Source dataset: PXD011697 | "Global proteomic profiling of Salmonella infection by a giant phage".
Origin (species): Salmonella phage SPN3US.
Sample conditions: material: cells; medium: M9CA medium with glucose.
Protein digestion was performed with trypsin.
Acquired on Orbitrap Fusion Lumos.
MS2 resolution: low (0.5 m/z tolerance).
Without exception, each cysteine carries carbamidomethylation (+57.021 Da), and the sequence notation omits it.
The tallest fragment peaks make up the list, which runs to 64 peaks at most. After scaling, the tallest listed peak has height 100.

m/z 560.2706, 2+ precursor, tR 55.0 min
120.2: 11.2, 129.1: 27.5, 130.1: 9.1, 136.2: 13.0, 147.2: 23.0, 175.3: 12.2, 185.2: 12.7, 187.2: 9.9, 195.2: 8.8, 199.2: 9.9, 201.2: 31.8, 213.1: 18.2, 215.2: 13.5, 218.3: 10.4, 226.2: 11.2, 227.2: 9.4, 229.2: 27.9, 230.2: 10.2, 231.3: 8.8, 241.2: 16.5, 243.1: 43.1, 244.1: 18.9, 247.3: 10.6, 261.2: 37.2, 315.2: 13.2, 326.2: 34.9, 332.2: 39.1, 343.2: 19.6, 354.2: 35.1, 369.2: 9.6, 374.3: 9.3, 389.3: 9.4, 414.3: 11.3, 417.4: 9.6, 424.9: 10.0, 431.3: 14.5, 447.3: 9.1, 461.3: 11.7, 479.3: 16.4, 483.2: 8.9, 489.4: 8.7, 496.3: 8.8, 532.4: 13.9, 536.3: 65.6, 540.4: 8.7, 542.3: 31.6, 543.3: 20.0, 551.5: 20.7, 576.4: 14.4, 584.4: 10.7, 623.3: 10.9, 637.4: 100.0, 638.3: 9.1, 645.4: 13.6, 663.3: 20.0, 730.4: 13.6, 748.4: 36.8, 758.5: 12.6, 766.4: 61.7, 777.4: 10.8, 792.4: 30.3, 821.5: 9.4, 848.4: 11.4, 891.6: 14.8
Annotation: y1 +K at 147.2, y2 +N at 261.2, y3 +A at 332.2, y4 +F at 479.3, y5 +G at 536.3, y6 +T at 637.4, y7 +E at 766.4, b2 +(pyro)-QE at 241.2, b3 +I at 354.2, b4 +E at 483.2, b5 +T at 584.4, y1-H2O at 129.1, y2-H2O at 243.1, y3-NH3 at 315.2, y4-H2O at 461.3, b6-H2O at 623.3, a2 at 213.1, a3 at 326.2, prec-H2O++ at 551.5, imm. F at 120.2, y6 iso1 at 638.3
ID: (pyro)-QEIETGFANK
Match confidence: high
Chemical formula: C49H74N12O18
Calculated monoisotopic mass: 1118.5244 Da
Matched intensity: 50%
Protein match: Uncharacterized protein (SPN3US_0030, G5DEC3)
Order taken from the database: Q1-E2